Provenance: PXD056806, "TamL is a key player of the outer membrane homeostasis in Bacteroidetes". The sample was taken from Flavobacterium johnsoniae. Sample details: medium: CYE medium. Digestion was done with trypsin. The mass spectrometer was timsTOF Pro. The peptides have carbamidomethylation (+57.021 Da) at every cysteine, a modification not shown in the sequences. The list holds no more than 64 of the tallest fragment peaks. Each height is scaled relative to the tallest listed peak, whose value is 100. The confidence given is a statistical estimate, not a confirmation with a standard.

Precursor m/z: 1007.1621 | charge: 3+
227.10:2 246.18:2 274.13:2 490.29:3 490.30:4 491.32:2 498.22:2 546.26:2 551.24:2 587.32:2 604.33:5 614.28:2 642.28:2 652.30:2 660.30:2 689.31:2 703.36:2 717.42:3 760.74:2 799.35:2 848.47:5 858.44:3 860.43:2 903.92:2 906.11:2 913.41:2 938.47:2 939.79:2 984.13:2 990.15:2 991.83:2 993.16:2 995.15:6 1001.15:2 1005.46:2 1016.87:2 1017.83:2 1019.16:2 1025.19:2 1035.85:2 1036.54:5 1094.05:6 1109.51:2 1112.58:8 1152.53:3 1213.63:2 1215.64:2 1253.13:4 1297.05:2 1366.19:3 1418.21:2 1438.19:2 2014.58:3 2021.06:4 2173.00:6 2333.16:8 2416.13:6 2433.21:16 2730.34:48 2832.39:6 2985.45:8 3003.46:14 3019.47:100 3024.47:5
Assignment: TSTPEATFNPNFKNWATTYMINPFVK
Confidence in the match: 0.90
PTMs: none
Formula: C140H203N33O40S
Protein match: Porin (SAMN05444388_101124, A0A1M5FVJ1)
Residues: 331-356
Species: Flavobacterium johnsoniae
Neutral mass: 3018.464 Da
Marked peaks: 3019.47 p | 2730.34 y23 | 2433.21 y20 | 1112.58 y9 | 2416.13 b21 | 848.47 y7 | 604.33 y5 | 490.30 y4 | 717.42 y6 | 903.92 b16++ | 246.18 y2 | 660.30 int(PEATFN) | 498.22 b5-H2O | 1001.15 p-H2O+++ | 546.26 int(PEATF) | 587.32 y5-NH3 | 1213.63 y10